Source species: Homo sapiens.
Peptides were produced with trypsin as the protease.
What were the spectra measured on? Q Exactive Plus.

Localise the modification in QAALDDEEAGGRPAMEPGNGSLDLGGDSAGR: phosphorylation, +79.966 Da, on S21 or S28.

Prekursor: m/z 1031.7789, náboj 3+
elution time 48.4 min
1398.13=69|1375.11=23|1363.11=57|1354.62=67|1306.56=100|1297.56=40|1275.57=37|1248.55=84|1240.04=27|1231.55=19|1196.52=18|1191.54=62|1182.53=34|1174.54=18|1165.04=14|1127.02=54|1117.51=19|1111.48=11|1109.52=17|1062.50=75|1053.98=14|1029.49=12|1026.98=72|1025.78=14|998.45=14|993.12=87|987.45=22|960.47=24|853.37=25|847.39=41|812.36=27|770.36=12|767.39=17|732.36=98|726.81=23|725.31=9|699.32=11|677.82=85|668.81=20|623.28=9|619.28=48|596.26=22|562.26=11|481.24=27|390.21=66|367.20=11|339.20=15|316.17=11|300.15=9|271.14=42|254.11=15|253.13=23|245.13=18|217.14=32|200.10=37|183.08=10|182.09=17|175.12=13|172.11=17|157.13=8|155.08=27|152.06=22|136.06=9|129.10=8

Site assignment: S21 (QAALDDEEAGGRPAMEPGNGS[Phospho]LDLGGDSAGR). The ions y4+ at 390.21, y7+ at 619.28 and y8+ at 732.36 fit S21 and not S28.

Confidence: secure
Assigned peaks: {"155.08": "PG internal", "172.11": "a2+", "175.12": "y1+", "182.09": "b2-H2O+", "183.08": "b2-NH3+", "200.10": "b2+", "253.13": "b3-H2O+", "254.11": "b3-NH3+", "271.14": "b3+", "300.15": "ALD internal", "367.20": "b4-NH3+", "390.21": "y4+", "481.24": "b5-H2O+", "562.26": "y6+", "596.26": "b6-H2O+", "619.28": "y7+", "677.82": "y15-H3PO4++", "725.31": "b7-H2O+", "726.81": "y15++", "732.36": "y8+", "812.36": "b16-H2O++", "847.39": "y9+", "960.47": "y10+", "1025.78": "precursor-H2O+++", "1026.98": "y22-H3PO4++", "1029.49": "y11-H3PO4+", "1062.50": "y23-H3PO4++", "1111.48": "y23++", "1127.02": "y24-H3PO4++", "1191.54": "y25-H3PO4++", "1196.52": "b12-NH3+", "1306.56": "y27-H3PO4++", "1354.62": "y15-H3PO4+", "1363.11": "y28-H3PO4++"}